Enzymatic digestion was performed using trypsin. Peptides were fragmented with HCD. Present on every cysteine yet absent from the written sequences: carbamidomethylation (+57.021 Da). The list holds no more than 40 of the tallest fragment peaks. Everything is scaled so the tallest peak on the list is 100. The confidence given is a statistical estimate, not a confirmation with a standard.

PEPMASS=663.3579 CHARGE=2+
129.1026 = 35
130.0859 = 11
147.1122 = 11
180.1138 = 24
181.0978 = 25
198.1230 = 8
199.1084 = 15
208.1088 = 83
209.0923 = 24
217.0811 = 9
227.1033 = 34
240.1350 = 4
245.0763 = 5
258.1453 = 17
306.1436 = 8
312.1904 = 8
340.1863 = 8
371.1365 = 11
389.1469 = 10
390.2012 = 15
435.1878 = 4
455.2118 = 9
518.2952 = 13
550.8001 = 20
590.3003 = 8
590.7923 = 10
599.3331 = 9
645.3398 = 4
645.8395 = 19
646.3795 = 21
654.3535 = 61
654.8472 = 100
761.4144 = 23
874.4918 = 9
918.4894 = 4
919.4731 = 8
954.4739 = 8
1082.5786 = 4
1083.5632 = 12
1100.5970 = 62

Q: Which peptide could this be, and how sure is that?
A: QPPEIDKKNEK, probability 0.99

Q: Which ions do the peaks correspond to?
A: 129.1026: y1-H2O, 130.0859: y1-NH3, 147.1122: y1, 198.1230: a2, 199.1084: PE-CO internal, 208.1088: b2-H2O, 209.0923: b2-NH3, 227.1033: PE internal, 258.1453: y2-H2O, 306.1436: b3-NH3, 340.1863: PEI internal, 390.2012: y3, 435.1878: b4-NH3, 455.2118: PEID internal, 518.2952: y4, 550.8001: y9^2+, 590.3003: b10^2+, 599.3331: y10^2+, 646.3795: y5, 654.3535: precursor-H2O^2+, 654.8472: precursor-NH3^2+, 761.4144: y6, 874.4918: y7, 918.4894: b8-H2O, 919.4731: b8-NH3, 1082.5786: y9-H2O, 1083.5632: y9-NH3, 1100.5970: y9

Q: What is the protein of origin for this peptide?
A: Protein LYRIC (MTDH, Q86UE4), residues 151 to 161.